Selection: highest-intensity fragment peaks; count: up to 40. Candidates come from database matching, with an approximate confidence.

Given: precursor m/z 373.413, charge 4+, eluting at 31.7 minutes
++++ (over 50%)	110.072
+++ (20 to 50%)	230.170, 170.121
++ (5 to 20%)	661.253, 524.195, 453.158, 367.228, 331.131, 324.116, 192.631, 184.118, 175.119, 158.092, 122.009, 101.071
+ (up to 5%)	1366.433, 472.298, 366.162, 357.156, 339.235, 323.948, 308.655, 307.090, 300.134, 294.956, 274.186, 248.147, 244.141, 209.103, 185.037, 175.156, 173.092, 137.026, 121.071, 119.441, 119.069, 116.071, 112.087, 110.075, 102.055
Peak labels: 175.12 y(1), 324.12 y(2), 453.16 y(3), 524.20 y(4), 661.25 y(5), 331.13 y(5) 2+, 367.23 b(1), 184.12 b(1) 2+, 248.15 b(2) 2+, 366.16 b(4) 2+, 158.09 y(1)-NH3, 307.09 y(2)-NH3, 357.16 b(4)-H2O 2+, 339.24 a(1), 209.10 int. HA, 101.07 Q immonium, 102.06 E immonium, 110.07 H immonium, 112.09 R-NH3 immonium, 230.17 whole tag
Possible peptides:
#1 (tmt)-HQC(mmts)SVHAEC(mmts)R (prob. 0.99)
Mods: a TMT 6/10/11-plex tag on the N-terminus, methylthio (MMTS) blocking on C3 and methylthio (MMTS) blocking on C9
Matched intensity: 71%
Cleavages seen: 8 of 9
Neutral mass: 1489.623 Da

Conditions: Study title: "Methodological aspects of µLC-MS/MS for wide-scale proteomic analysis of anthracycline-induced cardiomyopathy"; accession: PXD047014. Organism: Oryctolagus cuniculus. The sample: strain: New Zealand White; material: left ventricular myocardium; tmt channels: daunorubicin-treated and saline control, 3 animals each. Enzymatic digestion was performed using trypsin. MS2 spectra: HCD, acquired on Q Exactive.